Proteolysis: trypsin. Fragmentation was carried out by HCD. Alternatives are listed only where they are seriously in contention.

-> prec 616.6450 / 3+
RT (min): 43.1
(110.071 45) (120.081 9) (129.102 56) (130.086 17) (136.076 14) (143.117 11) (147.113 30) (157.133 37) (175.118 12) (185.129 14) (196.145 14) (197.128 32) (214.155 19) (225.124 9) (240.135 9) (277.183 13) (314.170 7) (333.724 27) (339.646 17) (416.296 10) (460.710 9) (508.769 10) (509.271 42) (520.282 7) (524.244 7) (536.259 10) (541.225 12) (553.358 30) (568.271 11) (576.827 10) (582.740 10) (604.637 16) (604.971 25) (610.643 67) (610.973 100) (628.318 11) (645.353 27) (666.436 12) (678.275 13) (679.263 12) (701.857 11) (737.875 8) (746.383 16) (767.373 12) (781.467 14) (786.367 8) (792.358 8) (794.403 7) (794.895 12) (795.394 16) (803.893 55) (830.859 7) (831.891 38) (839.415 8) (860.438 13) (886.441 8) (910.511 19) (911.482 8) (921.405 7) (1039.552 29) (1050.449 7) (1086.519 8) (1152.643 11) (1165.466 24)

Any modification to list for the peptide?
No, nothing to report.

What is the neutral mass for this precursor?
A neutral mass of 1846.913 Da follows from (m/z − 1.00728) × 3.

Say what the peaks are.
110.07 → Imm-H
129.10 → y1-18
130.09 → y1-17
147.11 → y1
214.16 → a2
225.12 → b2-17
277.18 → y4^2
333.72 → y5^2
339.65 → b6-18^2
416.30 → y3
460.71 → b8-18^2
520.28 → y8^2
541.23 → b5-18
553.36 → y4
576.83 → y9^2
582.74 → b10-18^2
610.64 → precursor-18^3
610.97 → precursor-17^3
645.35 → y10^2
666.44 → y5
679.26 → b6-17
737.88 → y12-17^2
746.38 → y12^2
781.47 → y6
786.37 → b13-17^2
792.36 → b7-17
794.90 → y13-18^2
795.39 → y13-18^2 iso1
803.89 → y13^2
860.44 → y14^2
910.51 → y7
921.41 → b8-17
1039.55 → y8
1050.45 → b9-17
1152.64 → y9
1165.47 → b10-17

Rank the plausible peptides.
  QLDSDHLEEDIHRLK - very strong, 99%

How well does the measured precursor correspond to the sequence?
-2.3 ppm, based on a calculated m/z of 616.6464.